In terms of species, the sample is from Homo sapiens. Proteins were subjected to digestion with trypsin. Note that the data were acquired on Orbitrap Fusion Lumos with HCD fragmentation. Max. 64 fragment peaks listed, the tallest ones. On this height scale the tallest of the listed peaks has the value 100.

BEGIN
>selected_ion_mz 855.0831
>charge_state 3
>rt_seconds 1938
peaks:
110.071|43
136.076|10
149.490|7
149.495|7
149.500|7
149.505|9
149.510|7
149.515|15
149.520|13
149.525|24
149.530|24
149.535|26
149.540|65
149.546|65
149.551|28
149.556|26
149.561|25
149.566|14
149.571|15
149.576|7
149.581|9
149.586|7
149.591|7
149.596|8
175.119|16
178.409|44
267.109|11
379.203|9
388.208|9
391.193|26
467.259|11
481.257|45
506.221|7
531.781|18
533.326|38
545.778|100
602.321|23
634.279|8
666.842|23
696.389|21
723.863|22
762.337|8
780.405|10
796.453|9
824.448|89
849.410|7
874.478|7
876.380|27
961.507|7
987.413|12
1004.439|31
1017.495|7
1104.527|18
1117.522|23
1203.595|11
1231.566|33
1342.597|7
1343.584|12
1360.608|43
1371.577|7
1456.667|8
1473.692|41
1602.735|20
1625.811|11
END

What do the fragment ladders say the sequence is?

With a charge of 3+, the precursor at m/z 855.0831 amounts to 2562.227 Da as a neutral molecule.

Beginning at water plus a proton (19.018), read the y ions from the C-terminus:
y1 175.119: +156.101 = R
y3 391.193: +216.074 = perhaps D + T, or E + S (order unknown)
y4 506.221: +115.028 = D
y5 634.279: +128.058 = Q
y6 762.337: +128.058 = Q
y7 876.380: +114.043 = N
y8 1004.439: +128.059 = Q
y9 1117.522: +113.083 = L/I
y10 1231.566: +114.044 = N
y11 1360.608: +129.042 = E
y12 1473.692: +113.084 = L/I
y13 1602.735: +129.043 = E
Delta (MH+ - last y): 960.50 = a gap, left open

b ions, from the N-terminus, starting at a proton (1.007):
b2 533.326: +532.319 = perhaps D + L/I, or E + V, or M + P, after taking off the terminal +304.21 (order unknown)
b3 696.389: +163.063 = Y
b4 824.448: +128.059 = Q
b5 961.507: +137.059 = H

What the steps support is [532.319]YQHELENLQNQQD[216.074]R; they leave the rest open. Mass does not tell L from I, so L stands for either.

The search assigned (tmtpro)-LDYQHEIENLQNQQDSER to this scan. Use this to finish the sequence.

532.319 Da is (tmtpro)-LD, whose residues add up to 532.318.
216.074 Da is SE, whose residues add up to 216.075.
The whole peptide comes to 2562.227 Da, against 2562.227 measured.

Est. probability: 0.99
Annotated peaks:
175.119: y1 +R
391.193: y3 +SE
506.221: y4 +D
634.279: y5 +Q
762.337: y6 +Q
876.380: y7 +N
1004.439: y8 +Q
1117.522: y9 +L
1231.566: y10 +N
1360.608: y11 +E
1473.692: y12 +I
1602.735: y13 +E
533.326: b2 +(tmtpro)-LD
696.389: b3 +Y
824.448: b4 +Q
961.507: b5 +H
481.257: b5^2
545.778: b6^2 +E
602.321: b7^2 +I
666.842: b8^2 +E
723.863: b9^2 +N
780.405: b10^2 +L
987.413: y8-NH3
1342.597: y11-H2O
1343.584: y11-NH3
1456.667: y12-NH3
796.453: a4
849.410: prec-NH3^3
267.109: int(HE)
110.071: immonium H
136.076: immonium Y